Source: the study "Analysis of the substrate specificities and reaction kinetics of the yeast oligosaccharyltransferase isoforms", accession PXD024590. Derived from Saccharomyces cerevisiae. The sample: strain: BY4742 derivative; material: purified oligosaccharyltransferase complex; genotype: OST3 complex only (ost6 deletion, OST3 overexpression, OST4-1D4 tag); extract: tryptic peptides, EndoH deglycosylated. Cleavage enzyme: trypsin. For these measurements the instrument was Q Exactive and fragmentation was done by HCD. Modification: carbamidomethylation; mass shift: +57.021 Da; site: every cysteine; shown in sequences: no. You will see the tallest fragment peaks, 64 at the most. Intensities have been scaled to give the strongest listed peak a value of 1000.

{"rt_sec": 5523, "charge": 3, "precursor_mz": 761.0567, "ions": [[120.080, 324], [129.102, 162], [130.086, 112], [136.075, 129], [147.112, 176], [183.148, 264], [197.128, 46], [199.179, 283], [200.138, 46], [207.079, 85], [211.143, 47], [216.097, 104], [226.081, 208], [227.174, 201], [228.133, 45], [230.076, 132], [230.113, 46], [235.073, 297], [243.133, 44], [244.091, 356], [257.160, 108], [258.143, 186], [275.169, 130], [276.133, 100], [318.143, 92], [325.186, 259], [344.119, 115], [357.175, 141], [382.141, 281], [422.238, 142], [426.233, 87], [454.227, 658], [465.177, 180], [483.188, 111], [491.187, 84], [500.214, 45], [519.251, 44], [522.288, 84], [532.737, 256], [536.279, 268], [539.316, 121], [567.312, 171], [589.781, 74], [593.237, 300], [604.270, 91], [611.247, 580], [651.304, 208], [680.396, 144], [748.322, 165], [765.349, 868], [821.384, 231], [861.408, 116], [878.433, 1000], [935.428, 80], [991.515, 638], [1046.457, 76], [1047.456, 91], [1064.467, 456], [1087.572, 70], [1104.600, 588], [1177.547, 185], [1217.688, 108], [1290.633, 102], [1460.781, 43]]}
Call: M(ox)SFTQPINEILILNDNFQK
Confidence: almost certain, 99%
Precursor error: +1.0 ppm
Cleavages seen: 16 of 18
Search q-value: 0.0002
Source protein: Nucleoporin NUP82 (NUP82, P40368)
Protein positions: 479-497
Fragment annotation:
ion	m/z
immonium F	120.080
y1-H2O	129.102
y1-NH3	130.086
y1	147.112
int PI-CO	183.148
int IL-CO	199.179
int IN-CO	200.138
a2	207.079
int PI	211.143
int NE-CO	216.097
int NE-H2O	226.081
int IL	227.174
int IN	228.133
int ND	230.076
int TQ	230.113
b2	235.073
int EI	243.133
int NE	244.091
y2-H2O	257.160
y2-NH3	258.143
y2	275.169
int FQ	276.133
b3-CH4SO	318.143
int PIN	325.186
int NDN	344.119
int INE	357.175
b3	382.141
y3	422.238
int PINE	454.227
b4-H2O	465.177
b4	483.188
int NDNF	491.187
y4-NH3	519.251
y4	536.279
int PINEI	567.312
b5-H2O	593.237
b5	611.247
y5	651.304
int PINEIL	680.396
y6-NH3	748.322
y6	765.349
b7	821.384
y7-NH3	861.408
y7	878.433
b8	935.428
y8	991.515
b9-H2O	1046.457
b9-H2O isotope	1047.456
b9	1064.467
y9-NH3	1087.572
y9	1104.600
b10	1177.547
y10	1217.688
b11	1290.633